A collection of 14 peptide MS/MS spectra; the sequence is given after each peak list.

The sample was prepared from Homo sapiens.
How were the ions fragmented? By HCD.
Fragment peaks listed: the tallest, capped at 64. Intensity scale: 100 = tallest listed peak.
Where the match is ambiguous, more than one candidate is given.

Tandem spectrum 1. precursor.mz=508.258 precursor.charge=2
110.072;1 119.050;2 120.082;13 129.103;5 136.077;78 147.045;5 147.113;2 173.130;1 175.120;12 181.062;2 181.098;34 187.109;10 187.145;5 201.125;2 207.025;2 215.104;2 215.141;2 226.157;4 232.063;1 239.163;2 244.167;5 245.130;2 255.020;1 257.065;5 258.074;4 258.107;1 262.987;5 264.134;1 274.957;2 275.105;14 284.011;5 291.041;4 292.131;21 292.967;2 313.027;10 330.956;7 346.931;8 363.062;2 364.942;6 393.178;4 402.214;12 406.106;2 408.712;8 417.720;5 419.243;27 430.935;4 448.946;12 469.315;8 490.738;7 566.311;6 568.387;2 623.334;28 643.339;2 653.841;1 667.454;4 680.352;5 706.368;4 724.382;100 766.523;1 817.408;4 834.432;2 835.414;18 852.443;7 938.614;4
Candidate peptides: {"YQTGFPFR": "very strong, 99%"}
Monoisotopic mass: 1014.4923 Da | Bond coverage: 6 of 7 | Source protein: Osteomodulin (OMD, Q99983) | Order taken from the database: P6-F7
Annotation:
mz,ion
120.082,immonium F
136.077,immonium Y
175.120,y1
245.130,int. FP
264.134,a2
275.105,b2-NH3
292.131,b2
393.178,b3
402.214,y3-NH3
417.720,y7-H2O²⁺
419.243,y3
566.311,y4
623.334,y5
706.368,y6-H2O
724.382,y6
834.432,y7-H2O
835.414,y7-NH3
852.443,y7

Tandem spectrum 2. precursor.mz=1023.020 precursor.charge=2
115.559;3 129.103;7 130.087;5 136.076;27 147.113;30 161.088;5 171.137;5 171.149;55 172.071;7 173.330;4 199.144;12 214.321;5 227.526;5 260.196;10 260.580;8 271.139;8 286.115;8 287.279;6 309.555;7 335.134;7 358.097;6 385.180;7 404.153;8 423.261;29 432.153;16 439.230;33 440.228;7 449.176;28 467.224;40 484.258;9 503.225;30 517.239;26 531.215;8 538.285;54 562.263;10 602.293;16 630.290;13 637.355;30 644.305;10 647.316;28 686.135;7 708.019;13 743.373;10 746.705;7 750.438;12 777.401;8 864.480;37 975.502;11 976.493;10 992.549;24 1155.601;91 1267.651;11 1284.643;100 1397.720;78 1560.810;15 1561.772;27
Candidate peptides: {"VVGGGNYIEYQNLVDYIK picked at isotope +1": "strong, 90%"}
Monoisotopic mass: 2043.0313 Da | Bond coverage: 13 of 17 | Source protein: Sec1 family domain-containing protein 1 (SCFD1, Q8WVM8) | Order taken from the database: G3-N6
Annotation:
mz,ion
129.103,y1-H2O
130.087,y1-NH3
136.076,immonium Y
147.113,y1
171.149,a2
172.071,int. GN
199.144,b2
260.196,y2
271.139,int. VGGG
286.115,int. GGGN
335.134,int. GNY
423.261,y3
467.224,b6-NH3
484.258,b6
538.285,y4
630.290,b7-NH3
637.355,y5
647.316,b7
743.373,b8-NH3
750.438,y6
864.480,y7
975.502,y8-NH3
992.549,y8
1155.601,y9
1284.643,y10
1397.720,y11
1560.810,y12

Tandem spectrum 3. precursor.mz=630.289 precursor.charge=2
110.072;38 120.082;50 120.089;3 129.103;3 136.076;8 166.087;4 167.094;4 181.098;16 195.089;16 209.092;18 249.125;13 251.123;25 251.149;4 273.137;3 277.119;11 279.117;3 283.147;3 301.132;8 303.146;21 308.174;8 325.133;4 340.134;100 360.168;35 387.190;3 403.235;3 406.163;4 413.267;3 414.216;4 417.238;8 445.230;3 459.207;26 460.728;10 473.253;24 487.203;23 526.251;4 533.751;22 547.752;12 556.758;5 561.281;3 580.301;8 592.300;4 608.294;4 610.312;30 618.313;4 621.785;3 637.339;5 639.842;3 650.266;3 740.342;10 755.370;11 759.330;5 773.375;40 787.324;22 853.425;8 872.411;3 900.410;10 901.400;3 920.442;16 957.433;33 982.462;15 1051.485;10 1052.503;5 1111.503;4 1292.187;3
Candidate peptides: {"(-17.03)-QPMFYHLGHF": "very strong, 99%"}
Monoisotopic mass: 1258.5593 Da | Bond coverage: 8 of 9 | Source protein: Lysosomal acid glucosylceramidase (GBA1, P04062) | Order taken from the database: Q1-P2
Annotation:
mz,ion
110.072,immonium H
120.082,immonium F
136.076,immonium Y
166.087,y1
167.094,int. GH-CO
181.098,a2
195.089,int. GH
209.092,b2
251.123,int. MF-CO
251.149,int. HL
273.137,int. YH-CO
279.117,int. MF
301.132,int. YH
303.146,y2
308.174,int. HLG
340.134,b3
360.168,y3
387.190,y6²⁺
414.216,int. YHL
445.230,int. HLGH
459.207,a4
460.728,y7²⁺
473.253,y4
487.203,b4
526.251,y8²⁺
547.752,b9²⁺
561.281,int. FYHL
610.312,y5
650.266,b5
759.330,a6
773.375,y6
787.324,b6
872.411,a7
900.410,b7
920.442,y7
957.433,b8
1051.485,y8

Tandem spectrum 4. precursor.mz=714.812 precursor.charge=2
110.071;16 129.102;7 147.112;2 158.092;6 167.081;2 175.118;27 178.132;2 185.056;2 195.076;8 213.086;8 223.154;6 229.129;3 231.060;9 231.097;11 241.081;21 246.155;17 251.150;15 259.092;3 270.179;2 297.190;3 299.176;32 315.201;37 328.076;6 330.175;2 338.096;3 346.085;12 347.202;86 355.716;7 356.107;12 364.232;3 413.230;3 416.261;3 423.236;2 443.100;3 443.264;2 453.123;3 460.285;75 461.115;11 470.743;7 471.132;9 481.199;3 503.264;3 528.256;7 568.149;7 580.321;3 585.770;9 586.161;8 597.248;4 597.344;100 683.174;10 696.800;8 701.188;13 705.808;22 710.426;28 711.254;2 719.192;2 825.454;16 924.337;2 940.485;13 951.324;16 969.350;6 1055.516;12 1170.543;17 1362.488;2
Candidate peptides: {"EEDDDDIHITAR": "very strong, 99%"}
Monoisotopic mass: 1427.6165 Da | Bond coverage: 10 of 11 | Source protein: Aspartate-rich protein 1 (DRICH1, Q6PGQ1) | Order taken from the database: none
Annotation:
mz,ion
110.071,immonium H
158.092,y1-NH3
175.118,y1
223.154,int. IH-CO
229.129,y2-NH3
231.060,int. DD
231.097,a2
241.081,b2-H2O
246.155,y2
251.150,int. IH
259.092,b2
330.175,y3-NH3
346.085,int. DDD
347.202,y3
355.716,y6²⁺
356.107,b3-H2O
364.232,int. IHI
413.230,y7²⁺
423.236,int. HITA
443.264,y4-NH3
460.285,y4
461.115,int. DDDD
470.743,y8²⁺
471.132,b4-H2O
481.199,int. DDIH
528.256,y9²⁺
580.321,y5-NH3
585.770,y10²⁺
586.161,b5-H2O
597.344,y5
701.188,b6-H2O
705.808,prec-H2O²⁺
710.426,y6
719.192,b6
825.454,y7
940.485,y8
951.324,b8-H2O
1055.516,y9
1170.543,y10

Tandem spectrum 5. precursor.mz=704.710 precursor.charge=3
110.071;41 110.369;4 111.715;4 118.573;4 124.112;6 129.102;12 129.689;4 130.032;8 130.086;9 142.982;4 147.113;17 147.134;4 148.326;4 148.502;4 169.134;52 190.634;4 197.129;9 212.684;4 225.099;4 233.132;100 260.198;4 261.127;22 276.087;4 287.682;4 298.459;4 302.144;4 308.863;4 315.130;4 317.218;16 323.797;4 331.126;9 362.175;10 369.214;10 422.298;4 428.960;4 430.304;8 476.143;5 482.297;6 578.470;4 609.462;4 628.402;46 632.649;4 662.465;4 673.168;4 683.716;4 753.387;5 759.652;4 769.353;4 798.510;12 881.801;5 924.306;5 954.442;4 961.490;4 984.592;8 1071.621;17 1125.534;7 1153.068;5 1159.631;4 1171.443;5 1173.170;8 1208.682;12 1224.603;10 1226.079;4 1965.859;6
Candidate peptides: {"M(+15.99)ITSQDVLHSWAVPTLGLK": "very strong, 99%"}
Monoisotopic mass: 2111.1085 Da | Bond coverage: 11 of 18 | Source protein: Cytochrome c oxidase subunit 2 (MT-CO2, P00403) | Order taken from the database: M1-I2, S4-L8, A12-V13, P14-T15
Annotation:
mz,ion
110.071,immonium H
129.102,y1-H2O
130.086,y1-NH3
147.113,y1
197.129,b2-CH4SO
225.099,int. HS
233.132,a2
260.198,y2
261.127,b2
317.218,y3
331.126,int. SQD
362.175,b3
369.214,int. AVPT
430.304,y4
482.297,int. PTLGL
628.402,y6
798.510,y8
984.592,y9
1071.621,y10
1208.682,y11

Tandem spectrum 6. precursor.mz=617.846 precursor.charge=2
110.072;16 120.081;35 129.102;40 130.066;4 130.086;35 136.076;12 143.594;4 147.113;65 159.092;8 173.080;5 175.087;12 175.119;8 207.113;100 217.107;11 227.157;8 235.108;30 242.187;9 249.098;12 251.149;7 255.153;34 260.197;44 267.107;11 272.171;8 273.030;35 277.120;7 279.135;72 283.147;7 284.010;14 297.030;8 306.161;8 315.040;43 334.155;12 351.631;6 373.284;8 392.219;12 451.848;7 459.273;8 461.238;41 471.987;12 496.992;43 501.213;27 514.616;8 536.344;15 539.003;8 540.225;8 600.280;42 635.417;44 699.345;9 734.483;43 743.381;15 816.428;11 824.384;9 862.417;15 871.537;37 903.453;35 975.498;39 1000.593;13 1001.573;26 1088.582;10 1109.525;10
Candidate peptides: {"SFEHVVYLLK": "very strong, 99%"}
Monoisotopic mass: 1233.6758 Da | Bond coverage: 8 of 9 | Source protein: Disintegrin and metalloproteinase domain-containing protein 30 (ADAM30, Q9UKF2) | Order taken from the database: S1-F2
Annotation:
mz,ion
110.072,immonium H
120.081,immonium F
129.102,y1-H2O
130.086,y1-NH3
136.076,immonium Y
147.113,y1
207.113,a2
235.108,b2
242.187,y2-H2O
249.098,int. EH-H2O
260.197,y2
267.107,int. EH
277.120,int. FE
373.284,y3
501.213,b4
536.344,y4
600.280,b5
635.417,y5
699.345,b6
734.483,y6
862.417,b7
871.537,y7
975.498,b8
1000.593,y8
1088.582,b9

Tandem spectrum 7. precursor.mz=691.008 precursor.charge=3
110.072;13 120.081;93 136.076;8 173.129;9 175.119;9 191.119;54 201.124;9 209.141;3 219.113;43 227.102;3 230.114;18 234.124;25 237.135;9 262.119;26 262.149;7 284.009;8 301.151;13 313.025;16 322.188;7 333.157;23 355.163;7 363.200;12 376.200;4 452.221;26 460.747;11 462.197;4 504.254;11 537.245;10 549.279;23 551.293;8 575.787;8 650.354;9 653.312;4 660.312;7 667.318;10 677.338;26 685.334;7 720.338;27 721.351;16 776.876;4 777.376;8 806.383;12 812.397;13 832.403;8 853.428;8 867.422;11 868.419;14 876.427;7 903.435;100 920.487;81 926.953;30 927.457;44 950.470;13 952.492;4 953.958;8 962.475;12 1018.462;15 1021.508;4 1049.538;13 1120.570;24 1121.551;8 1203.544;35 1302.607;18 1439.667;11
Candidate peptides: {"FATQAIHVGQDPEQWTSR": "very strong, 99%"}
Monoisotopic mass: 2069.9919 Da | Bond coverage: 16 of 17 | Source protein: Cystathionine gamma-lyase (CTH, P32929) | Order taken from the database: G9-Q10
Annotation:
mz,ion
110.072,immonium H
120.081,immonium F
175.119,y1
191.119,a2
209.141,int. HV-CO
219.113,b2
227.102,int. PE
230.114,int. TQ
237.135,int. HV
262.149,y2
301.151,int. ATQ
322.188,int. AIH
355.163,int. PEQ
363.200,y3
376.200,b7-H2O²⁺
452.221,y7²⁺
549.279,y4
575.787,b11-H2O²⁺
660.312,y5-NH3
677.338,y5
685.334,prec-NH3³⁺
720.338,y12²⁺
776.876,y13²⁺
806.383,y6
812.397,y14²⁺
867.422,y15-H2O²⁺
876.427,y15²⁺
903.435,y7
926.953,y16²⁺
927.457,y16²⁺ iso1
953.958,y17-NH3²⁺
962.475,y17²⁺
1018.462,y8
1203.544,y10
1302.607,y11
1439.667,y12

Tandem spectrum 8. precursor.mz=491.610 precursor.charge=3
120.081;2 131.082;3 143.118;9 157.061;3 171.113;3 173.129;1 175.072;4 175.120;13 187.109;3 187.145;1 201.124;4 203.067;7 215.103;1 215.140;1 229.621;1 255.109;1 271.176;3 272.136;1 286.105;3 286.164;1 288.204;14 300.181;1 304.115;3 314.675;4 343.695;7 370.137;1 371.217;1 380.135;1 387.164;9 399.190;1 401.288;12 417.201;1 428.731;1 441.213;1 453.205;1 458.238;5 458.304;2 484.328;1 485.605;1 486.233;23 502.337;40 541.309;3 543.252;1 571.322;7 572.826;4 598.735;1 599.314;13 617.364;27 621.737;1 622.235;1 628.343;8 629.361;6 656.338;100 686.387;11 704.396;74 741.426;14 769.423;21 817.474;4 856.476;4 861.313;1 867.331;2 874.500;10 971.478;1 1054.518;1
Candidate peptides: {"DRDVLGISDTLIR": "very strong, 99%"}
Monoisotopic mass: 1471.7995 Da | Bond coverage: 11 of 12 | Source protein: Cystathionine gamma-lyase (CTH, P32929) | Order taken from the database: D1-R2
Annotation:
mz,ion
143.118,int. LG-CO
171.113,int. LG
173.129,int. IS-CO
175.072,int. SD-CO
175.120,y1
187.109,int. DV-CO
187.145,int. TL-CO
201.124,int. IS
203.067,int. SD
215.103,int. DV
215.140,int. TL
255.109,b2-NH3
271.176,y2-NH3
272.136,b2
286.105,int. SDT-H2O
288.204,y2
300.181,y5-H2O²⁺
304.115,int. SDT
343.695,y6-H2O²⁺
370.137,b3-NH3
387.164,b3
401.288,y3
417.201,int. ISDT
428.731,b8²⁺
458.238,a4
484.328,y4-H2O
485.605,prec-H2O³⁺
486.233,b4
502.337,y4
571.322,a5
599.314,b5
617.364,y5
628.343,a6
656.338,b6
686.387,y6-H2O
704.396,y6
741.426,a7
769.423,b7
817.474,y7
874.500,y8
971.478,b9
1054.518,b10-H2O

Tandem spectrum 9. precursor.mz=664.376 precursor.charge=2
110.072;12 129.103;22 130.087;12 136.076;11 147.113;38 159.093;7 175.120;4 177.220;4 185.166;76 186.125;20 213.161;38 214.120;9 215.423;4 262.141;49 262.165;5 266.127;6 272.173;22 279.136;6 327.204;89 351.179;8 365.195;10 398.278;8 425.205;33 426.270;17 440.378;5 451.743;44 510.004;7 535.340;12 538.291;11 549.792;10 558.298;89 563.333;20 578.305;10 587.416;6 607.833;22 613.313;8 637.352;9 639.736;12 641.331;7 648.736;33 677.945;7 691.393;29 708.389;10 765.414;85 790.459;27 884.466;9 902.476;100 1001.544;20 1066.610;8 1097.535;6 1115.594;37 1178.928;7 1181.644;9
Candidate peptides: {"LVNVHGAVLYDK": "very strong, 99%"}
Monoisotopic mass: 1326.7296 Da | Bond coverage: 11 of 11 | Source protein: Interferon-stimulated gene 20 kDa protein (ISG20, Q96AZ6) | Order taken from the database: none
Annotation:
mz,ion
110.072,immonium H
129.103,y1-H2O
130.087,y1-NH3
136.076,immonium Y
147.113,y1
185.166,a2
186.125,int. VN-CO
213.161,b2
214.120,int. VN
262.141,y2
266.127,int. HGA
327.204,b3
351.179,int. NVH
365.195,int. VHGA
398.278,a4
425.205,y3
426.270,b4
451.743,y8²⁺
535.340,a5
538.291,y4
558.298,y10²⁺
563.333,b5
607.833,y11²⁺
637.352,y5
691.393,b7
708.389,y6
765.414,y7
790.459,b8
884.466,y8-H2O
902.476,y8
1001.544,y9
1066.610,b10
1115.594,y10
1181.644,b11

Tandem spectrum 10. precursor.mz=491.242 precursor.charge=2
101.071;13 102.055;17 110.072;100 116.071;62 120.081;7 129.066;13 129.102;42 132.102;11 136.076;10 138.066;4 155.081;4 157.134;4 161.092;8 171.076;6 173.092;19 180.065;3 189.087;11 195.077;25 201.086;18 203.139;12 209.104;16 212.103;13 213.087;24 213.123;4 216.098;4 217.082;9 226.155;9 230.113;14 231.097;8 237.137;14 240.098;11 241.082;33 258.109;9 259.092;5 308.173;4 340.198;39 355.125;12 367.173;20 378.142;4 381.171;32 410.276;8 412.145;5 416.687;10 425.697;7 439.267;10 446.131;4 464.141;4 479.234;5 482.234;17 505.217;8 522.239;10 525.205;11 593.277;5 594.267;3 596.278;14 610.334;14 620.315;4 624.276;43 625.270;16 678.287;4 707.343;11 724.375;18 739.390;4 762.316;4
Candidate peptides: {"QENGNVHAI": "very strong, 99%"}
Monoisotopic mass: 980.4676 Da | Bond coverage: 6 of 8 | Source protein: Amphiregulin (AREG, P15514) | Order taken from the database: Q1-E2, G4-N5
Annotation:
mz,ion
101.071,a1
102.055,immonium E
110.072,immonium H
132.102,y1
203.139,y2
209.104,int. HA
230.113,a2
237.137,int. VH
240.098,b2-H2O
241.082,b2-NH3
258.109,b2
308.173,int. VHA
340.198,y3
355.125,b3-NH3
381.171,b7-H2O²⁺
412.145,b4-NH3
416.687,b8-H2O²⁺
425.697,b8²⁺
439.267,y4
482.234,prec-H2O²⁺
525.205,b5-H2O
610.334,y6
624.276,b6-H2O
707.343,y7-NH3
724.375,y7
762.316,b7-NH3

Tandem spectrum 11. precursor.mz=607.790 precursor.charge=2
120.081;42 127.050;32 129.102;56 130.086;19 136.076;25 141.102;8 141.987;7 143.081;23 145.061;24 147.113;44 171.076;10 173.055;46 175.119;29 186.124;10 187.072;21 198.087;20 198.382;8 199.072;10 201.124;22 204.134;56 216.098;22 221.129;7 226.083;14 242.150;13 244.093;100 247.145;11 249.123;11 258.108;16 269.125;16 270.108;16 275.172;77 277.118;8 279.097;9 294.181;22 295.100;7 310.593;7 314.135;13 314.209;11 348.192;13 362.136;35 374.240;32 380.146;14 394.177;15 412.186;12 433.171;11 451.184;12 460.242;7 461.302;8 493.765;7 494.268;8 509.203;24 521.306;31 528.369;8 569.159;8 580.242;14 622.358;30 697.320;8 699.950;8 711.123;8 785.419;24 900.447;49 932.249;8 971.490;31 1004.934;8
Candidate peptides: {"GDAADYTFVAGK": "very strong, 99%"}
Monoisotopic mass: 1213.5615 Da | Bond coverage: 10 of 11 | Source protein: Titin (TTN, Q8WZ42) | Order taken from the database: G1-D2
Annotation:
mz,ion
120.081,immonium F
129.102,y1-H2O
130.086,y1-NH3
136.076,immonium Y
143.081,int. AA
145.061,a2
147.113,y1
173.055,b2
186.124,y2-H2O
187.072,int. DA
204.134,y2
216.098,a3
221.129,int. TF-CO
226.083,b3-H2O
244.093,b3
247.145,int. FV
249.123,int. TF
258.108,int. DAA
275.172,y3
279.097,int. DY
348.192,int. TFV
362.136,int. DYT-H2O
374.240,y4
380.146,int. DYT
394.177,int. YTF-H2O
412.186,int. YTF
451.184,int. ADYT
521.306,y5
622.358,y6
785.419,y7
900.447,y8
971.490,y9

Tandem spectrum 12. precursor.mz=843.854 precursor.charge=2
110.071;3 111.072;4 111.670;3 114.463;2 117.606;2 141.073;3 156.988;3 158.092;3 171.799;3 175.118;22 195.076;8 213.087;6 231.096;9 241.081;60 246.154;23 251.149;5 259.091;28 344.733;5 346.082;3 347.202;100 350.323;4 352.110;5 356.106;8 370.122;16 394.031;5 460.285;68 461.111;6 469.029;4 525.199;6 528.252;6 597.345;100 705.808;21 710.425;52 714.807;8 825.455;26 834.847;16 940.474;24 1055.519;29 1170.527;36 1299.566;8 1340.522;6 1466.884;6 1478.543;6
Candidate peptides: {"EEEEDDDDIHITAR": "very strong, 99%"}
Monoisotopic mass: 1685.7017 Da | Bond coverage: 12 of 13 | Source protein: Aspartate-rich protein 1 (DRICH1, Q6PGQ1) | Order taken from the database: none
Annotation:
mz,ion
110.071,immonium H
158.092,y1-NH3
175.118,y1
231.096,a2
241.081,b2-H2O
246.154,y2
251.149,int. IH
259.091,b2
347.202,y3
370.122,b3-H2O
460.285,y4
461.111,int. DDDD
528.252,y9²⁺
597.345,y5
705.808,y12-H2O²⁺
710.425,y6
714.807,y12²⁺
825.455,y7
834.847,prec-H2O²⁺
940.474,y8
1055.519,y9
1170.527,y10
1299.566,y11
1340.522,b11

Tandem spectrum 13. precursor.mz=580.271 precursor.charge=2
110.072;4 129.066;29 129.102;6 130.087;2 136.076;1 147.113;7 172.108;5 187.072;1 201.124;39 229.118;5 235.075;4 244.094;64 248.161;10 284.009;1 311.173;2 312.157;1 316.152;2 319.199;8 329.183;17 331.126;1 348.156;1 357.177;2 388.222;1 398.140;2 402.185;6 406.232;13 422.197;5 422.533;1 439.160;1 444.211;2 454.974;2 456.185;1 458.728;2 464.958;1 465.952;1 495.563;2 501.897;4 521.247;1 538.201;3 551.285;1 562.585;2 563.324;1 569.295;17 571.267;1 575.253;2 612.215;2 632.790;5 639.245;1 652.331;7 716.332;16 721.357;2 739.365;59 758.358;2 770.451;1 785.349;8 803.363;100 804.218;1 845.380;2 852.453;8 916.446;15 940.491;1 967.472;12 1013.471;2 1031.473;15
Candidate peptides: {"GADISM(+15.99)YSATK": "very strong, 99%"}
Monoisotopic mass: 1158.5227 Da | Bond coverage: 9 of 10 | Source protein: Cystathionine gamma-lyase (CTH, P32929) | Order taken from the database: G1-A2
Annotation:
mz,ion
129.066,b2
129.102,y1-H2O
130.087,y1-NH3
136.076,immonium Y
147.113,y1
187.072,int. AD
201.124,int. IS
229.118,int. DI
235.075,int. SM(+15.99)
244.094,b3
248.161,y2
316.152,int. DIS
319.199,y3
329.183,a4
357.177,b4
388.222,y4-H2O
398.140,int. SM(+15.99)Y
402.185,y7²⁺
406.232,y4
444.211,b5
458.728,y8²⁺
551.285,y5-H2O
569.295,y5
571.267,prec-H2O²⁺
652.331,y6-CH4SO
716.332,y6
739.365,y7-CH4SO
785.349,y7-H2O
803.363,y7
852.453,y8-CH4SO
916.446,y8
967.472,y9-CH4SO
1013.471,y9-H2O
1031.473,y9

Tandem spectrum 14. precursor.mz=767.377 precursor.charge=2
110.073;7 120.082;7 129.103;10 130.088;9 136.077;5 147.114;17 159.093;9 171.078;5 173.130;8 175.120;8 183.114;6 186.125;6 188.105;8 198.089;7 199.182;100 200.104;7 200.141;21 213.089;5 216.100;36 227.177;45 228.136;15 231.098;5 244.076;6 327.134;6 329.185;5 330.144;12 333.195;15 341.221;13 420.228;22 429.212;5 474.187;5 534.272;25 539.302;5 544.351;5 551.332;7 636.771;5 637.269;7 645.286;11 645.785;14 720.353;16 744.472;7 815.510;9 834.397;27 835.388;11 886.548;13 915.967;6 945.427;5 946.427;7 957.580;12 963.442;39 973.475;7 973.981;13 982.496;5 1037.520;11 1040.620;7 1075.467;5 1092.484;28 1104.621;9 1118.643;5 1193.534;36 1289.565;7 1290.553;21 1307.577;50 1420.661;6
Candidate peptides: {"ILNTEENWNSWK": "very strong, 99%"}
Monoisotopic mass: 1532.7260 Da | Bond coverage: 11 of 11 | Source protein: THO complex subunit 1 (THOC1, Q96FV9) | Order taken from the database: none
Annotation:
mz,ion
129.103,y1-H2O
130.088,y1-NH3
147.114,y1
159.093,immonium W
188.105,int. NT-CO
198.089,int. NT-H2O
199.182,a2
200.141,int. LN-CO
213.089,int. TE-H2O
216.100,int. NT
227.177,b2
228.136,int. LN
231.098,int. TE
329.185,int. LNT
333.195,y2
341.221,b3
420.228,y3
474.187,int. NTEE
534.272,y4
645.286,y10-H2O²⁺
645.785,y10-NH3²⁺
720.353,y5
834.397,y6
945.427,y7-H2O
963.442,y7
1075.467,y8-NH3
1092.484,y8
1193.534,y9
1289.565,y10-H2O
1290.553,y10-NH3
1307.577,y10
1420.661,y11